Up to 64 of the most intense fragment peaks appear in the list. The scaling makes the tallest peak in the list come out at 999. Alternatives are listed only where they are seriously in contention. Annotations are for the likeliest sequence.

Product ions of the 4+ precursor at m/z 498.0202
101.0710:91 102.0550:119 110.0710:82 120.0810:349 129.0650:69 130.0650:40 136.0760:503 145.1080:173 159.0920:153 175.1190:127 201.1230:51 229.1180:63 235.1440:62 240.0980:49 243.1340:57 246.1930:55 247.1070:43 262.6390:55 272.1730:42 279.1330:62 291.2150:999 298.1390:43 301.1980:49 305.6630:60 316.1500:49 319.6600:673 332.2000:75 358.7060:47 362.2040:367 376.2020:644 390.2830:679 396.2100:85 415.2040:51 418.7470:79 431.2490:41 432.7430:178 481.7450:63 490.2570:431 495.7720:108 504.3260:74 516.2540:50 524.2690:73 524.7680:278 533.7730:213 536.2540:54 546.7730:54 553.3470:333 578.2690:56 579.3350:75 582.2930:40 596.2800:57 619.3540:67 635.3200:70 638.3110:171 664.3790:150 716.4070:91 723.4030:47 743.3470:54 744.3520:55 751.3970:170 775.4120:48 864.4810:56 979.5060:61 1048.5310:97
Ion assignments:
mz,ion
291.2150,y1
390.2830,y2
319.6600,b4 2+
376.2020,b5 2+
136.0760,Imm-Y
490.2570,b7 2+
553.3470,y3
524.7680,b8-H2O 2+
533.7730,b8 2+
432.7430,b6 2+
145.1080,intact tag
638.3110,b4
751.3970,b5
664.3790,y4-NH3
102.0550,Imm-E
1048.5310,b8-H2O
101.0710,Imm-Q
396.2100,b2
110.0710,Imm-H
524.2690,b3
481.7450,b7-NH3 2+
229.1180,internal LD
979.5060,b7
243.1340,internal LE
864.4810,b6
262.6390,b3 2+
201.1230,internal SL
316.1500,internal LDS
723.4030,a5
298.1390,internal LDS-H2O
Candidates:
1. (+144.10)-NHQNLLDSLEQYVK(+144.10), probability 0.99
Chemical formula: C82[13C]6H141N23[15N]2O27; Observed mass: 1988.052 Da

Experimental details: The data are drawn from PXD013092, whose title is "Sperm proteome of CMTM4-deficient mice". The sample was prepared from Mus musculus. Sample conditions: material: sperm; itraq mix: Cmtm4 knockout and wild type. Proteins were digested with trypsin. Source instrument: Q Exactive.